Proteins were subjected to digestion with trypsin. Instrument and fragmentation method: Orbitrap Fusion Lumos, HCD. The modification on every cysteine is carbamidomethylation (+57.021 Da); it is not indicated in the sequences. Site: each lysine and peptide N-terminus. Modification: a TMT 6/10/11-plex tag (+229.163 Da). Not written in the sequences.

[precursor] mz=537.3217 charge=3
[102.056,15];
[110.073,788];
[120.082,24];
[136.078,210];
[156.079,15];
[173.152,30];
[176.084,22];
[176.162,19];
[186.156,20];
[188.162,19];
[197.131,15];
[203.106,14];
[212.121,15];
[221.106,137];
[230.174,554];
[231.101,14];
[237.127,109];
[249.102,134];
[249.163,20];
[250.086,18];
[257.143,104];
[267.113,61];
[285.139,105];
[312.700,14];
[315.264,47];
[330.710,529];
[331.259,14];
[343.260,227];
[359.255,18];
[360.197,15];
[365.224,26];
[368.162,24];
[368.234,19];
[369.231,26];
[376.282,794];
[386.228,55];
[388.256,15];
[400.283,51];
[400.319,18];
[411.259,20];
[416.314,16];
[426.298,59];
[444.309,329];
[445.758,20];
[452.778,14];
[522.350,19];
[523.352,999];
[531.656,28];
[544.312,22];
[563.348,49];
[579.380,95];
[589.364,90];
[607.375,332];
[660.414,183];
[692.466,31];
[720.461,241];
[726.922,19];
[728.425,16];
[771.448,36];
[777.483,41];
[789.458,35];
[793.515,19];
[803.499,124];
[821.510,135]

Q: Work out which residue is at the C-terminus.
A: Lysine, written K.

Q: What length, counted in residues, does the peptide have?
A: Residue count: 9.

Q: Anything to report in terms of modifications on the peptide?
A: No, none to report.

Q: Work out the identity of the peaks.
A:
- y1, 376.28
- y2, 523.35
- y3, 660.41
- y3 2+, 330.71
- y4, 789.46
- y5 2+, 445.76
- b1, 343.26
- b2, 444.31
- b3, 607.38
- b4, 720.46
- b5, 821.51
- b7 2+, 544.31
- y1-NH3, 359.26
- y4-H2O, 771.45
- y4-H2O 2+, 386.23
- b2-H2O, 426.30
- b3-H2O, 589.36
- b5-H2O, 803.50
- a1, 315.26
- a2, 416.31
- a3, 579.38
- a4, 692.47
- a5, 793.52
- internal TE-CO, 203.11
- internal TE, 231.10
- internal EH-H2O, 249.10
- internal HF-CO, 257.14
- internal EH, 267.11
- internal HF, 285.14
- internal TEH, 368.16
- imm. E, 102.06
- imm. H, 110.07
- imm. F, 120.08
- imm. Y, 136.08
- intact tag, 230.17

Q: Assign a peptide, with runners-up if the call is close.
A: ITYLTEHFK (99%)

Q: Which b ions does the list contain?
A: b1, b2, b3, b4, b5 and b7.

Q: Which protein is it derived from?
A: Small ribosomal subunit protein uS15 (rpsO, Q24UJ1), residues 35 to 43.